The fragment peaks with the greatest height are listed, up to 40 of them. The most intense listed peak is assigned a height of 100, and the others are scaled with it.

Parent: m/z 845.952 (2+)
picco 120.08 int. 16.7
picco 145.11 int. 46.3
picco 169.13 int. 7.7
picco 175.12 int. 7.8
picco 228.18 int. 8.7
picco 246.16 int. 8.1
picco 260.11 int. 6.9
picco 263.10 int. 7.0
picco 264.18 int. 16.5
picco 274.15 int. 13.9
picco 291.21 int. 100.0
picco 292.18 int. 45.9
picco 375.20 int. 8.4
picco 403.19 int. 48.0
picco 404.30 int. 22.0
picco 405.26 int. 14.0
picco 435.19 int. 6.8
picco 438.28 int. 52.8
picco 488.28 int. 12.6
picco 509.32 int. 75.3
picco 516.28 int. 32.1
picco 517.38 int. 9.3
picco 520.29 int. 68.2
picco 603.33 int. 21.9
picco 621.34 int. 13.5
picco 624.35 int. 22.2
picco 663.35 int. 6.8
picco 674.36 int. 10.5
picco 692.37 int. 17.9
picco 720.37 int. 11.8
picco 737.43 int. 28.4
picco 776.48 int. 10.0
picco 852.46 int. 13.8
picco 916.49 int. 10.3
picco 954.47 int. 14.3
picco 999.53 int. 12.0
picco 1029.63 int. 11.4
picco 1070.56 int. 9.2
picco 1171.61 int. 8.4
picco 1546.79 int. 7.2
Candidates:
1. [+144.1021]-FLDTAFDLDAFK[+144.1021] (confident)
Formula: C75[13C]6H119N15[15N]2O22; Intensity explained: 72%; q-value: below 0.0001; Source protein: 2-oxoglutarate dehydrogenase complex component E1 (Ogdh, Q60597); Species: Mus musculus; Measured neutral mass: 1689.889 Da
What each peak is: 291.21 y1; 438.28 y2; 509.32 y3; 624.35 y4; 737.43 y5; 852.46 y6; 999.53 y7; 1070.56 y8; 1171.61 y9; 292.18 b1; 405.26 b2; 520.29 b3; 621.34 b4; 692.37 b5; 954.47 b7; 603.33 b4-H2O; 674.36 b5-H2O; 264.18 a1; 263.10 FD internal; 435.19 DTAF internal; 120.08 imm F; 145.11 whole tag

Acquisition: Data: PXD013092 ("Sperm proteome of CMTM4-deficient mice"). Sample origin: Mus musculus. Conditions of this sample: material: sperm; itraq mix: Cmtm4 knockout and wild type. The protease used was trypsin. Instrument | Q Exactive.